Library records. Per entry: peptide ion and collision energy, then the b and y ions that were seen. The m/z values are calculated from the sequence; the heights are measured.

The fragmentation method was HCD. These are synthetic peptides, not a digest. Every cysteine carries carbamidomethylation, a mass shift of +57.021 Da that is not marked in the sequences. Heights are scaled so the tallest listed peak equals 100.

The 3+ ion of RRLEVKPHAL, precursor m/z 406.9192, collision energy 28
132.10  18% y(1)
157.11  3% b(2)²⁺
203.14  33% y(2)
278.17  15% b(4)²⁺
391.75  18% b(6)²⁺
437.25  9% y(4)
440.28  6% b(7)²⁺
508.81  100% b(8)²⁺
544.33  6% b(9)²⁺

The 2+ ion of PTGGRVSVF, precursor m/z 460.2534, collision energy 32
166.09  19% y(1)
199.11  9% b(2)
265.15  1% y(2)
328.18  8% b(7)²⁺
377.71  3% b(8)²⁺
655.35  7% b(7)
664.38  3% y(6)
721.40  63% y(7)
754.42  11% b(8)
822.45  100% y(8)

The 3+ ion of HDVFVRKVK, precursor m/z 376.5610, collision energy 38
147.11  34% y(1)
246.18  7% y(2)
253.09  100% b(2)
352.16  39% b(3)
374.28  4% y(3)
377.70  6% b(6)²⁺
441.75  10% b(7)²⁺
499.23  18% b(4)
530.38  11% y(4)
598.30  3% b(5)
629.45  21% y(5)
776.51  35% y(6)
882.49  4% b(7)

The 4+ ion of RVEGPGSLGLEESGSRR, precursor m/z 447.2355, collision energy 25
175.12  2% y(1)
256.18  1% b(2)
281.66  2% y(5)²⁺
342.18  4% b(7)²⁺
346.18  3% y(6)²⁺
368.53  3% y(10)³⁺
385.22  3% b(3)
410.70  12% y(7)²⁺
427.23  1% b(9)²⁺
442.24  17% b(4)
448.90  3% y(13)³⁺
467.24  10% y(8)²⁺
495.75  100% y(9)²⁺
552.29  14% y(10)²⁺
595.81  9% y(11)²⁺
596.32  12% b(6)
624.32  14% y(12)²⁺
683.35  17% b(7)
796.43  1% b(8)
853.45  2% b(9)

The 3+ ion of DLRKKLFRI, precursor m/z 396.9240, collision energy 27
229.12  4% b(2)
274.68  5% y(4)²⁺
288.20  5% y(2)
321.21  71% b(5)²⁺
338.73  15% y(5)²⁺
377.75  31% b(6)²⁺
385.22  7% b(3)
402.78  4% y(6)²⁺
435.27  98% y(3)
451.28  2% b(7)²⁺
480.83  33% y(7)²⁺
513.31  29% b(4)
537.37  7% y(8)²⁺
548.36  100% y(4)
641.41  13% b(5)
676.45  9% y(5)

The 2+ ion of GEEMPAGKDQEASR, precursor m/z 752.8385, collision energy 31
175.12  4% y(1)
187.07  31% b(2)
262.15  2% y(2)
316.11  62% b(3)
333.19  5% y(3)
445.72  4% y(8)²⁺
447.15  5% b(4)
462.23  1% y(4)
481.24  4% y(9)²⁺
529.76  98% y(10)²⁺
544.21  2% b(5)
590.29  12% y(5)
595.29  29% y(11)²⁺
615.24  2% b(6)
659.81  13% y(12)²⁺
705.32  13% y(6)
724.33  2% y(13)²⁺
833.41  5% y(7)
890.43  18% y(8)
915.39  5% b(9)
961.47  13% y(9)
1058.52  100% y(10)
1172.49  1% b(11)
1189.56  4% y(11)
1318.61  2% y(12)

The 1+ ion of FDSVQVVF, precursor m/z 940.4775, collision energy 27
166.09  17% y(1)
263.10  49% b(2)
265.15  15% y(2)
350.13  82% b(3)
449.20  65% b(4)
492.28  21% y(4)
577.26  100% b(5)
676.33  100% b(6)
775.40  18% b(7)